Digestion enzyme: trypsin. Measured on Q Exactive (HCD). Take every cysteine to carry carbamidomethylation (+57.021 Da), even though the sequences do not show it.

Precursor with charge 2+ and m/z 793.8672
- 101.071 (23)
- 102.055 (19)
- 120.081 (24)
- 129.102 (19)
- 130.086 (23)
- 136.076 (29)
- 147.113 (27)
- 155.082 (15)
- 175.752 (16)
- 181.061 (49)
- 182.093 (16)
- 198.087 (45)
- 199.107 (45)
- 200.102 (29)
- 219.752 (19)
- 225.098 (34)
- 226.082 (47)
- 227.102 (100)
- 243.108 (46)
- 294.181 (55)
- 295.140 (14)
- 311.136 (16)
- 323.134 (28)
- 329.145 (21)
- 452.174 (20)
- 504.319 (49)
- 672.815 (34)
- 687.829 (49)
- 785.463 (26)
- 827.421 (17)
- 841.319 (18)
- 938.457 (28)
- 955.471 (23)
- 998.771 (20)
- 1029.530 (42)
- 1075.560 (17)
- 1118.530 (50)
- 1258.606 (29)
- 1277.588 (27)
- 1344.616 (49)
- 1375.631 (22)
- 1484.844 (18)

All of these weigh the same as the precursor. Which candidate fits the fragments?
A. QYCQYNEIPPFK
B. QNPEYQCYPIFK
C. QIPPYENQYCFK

The answer is B.

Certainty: 0.99
Annotation:
227.102 int PE
294.181 y(2)
1118.530 y(8)
504.319 y(4)
1344.616 y(10)
226.082 b(2)-NH3
243.108 b(2)
199.107 int PE-CO
225.098 b(2)-H2O
672.815 y(10)++
136.076 Imm-Y
323.134 b(3)-NH3
938.457 y(7)-NH3
147.113 y(1)
120.081 Imm-F
130.086 y(1)-NH3
101.071 a(1)
955.471 y(7)
452.174 b(4)-NH3
102.055 Imm-E
129.102 y(1)-H2O
841.319 int PEYQCY
827.421 y(6)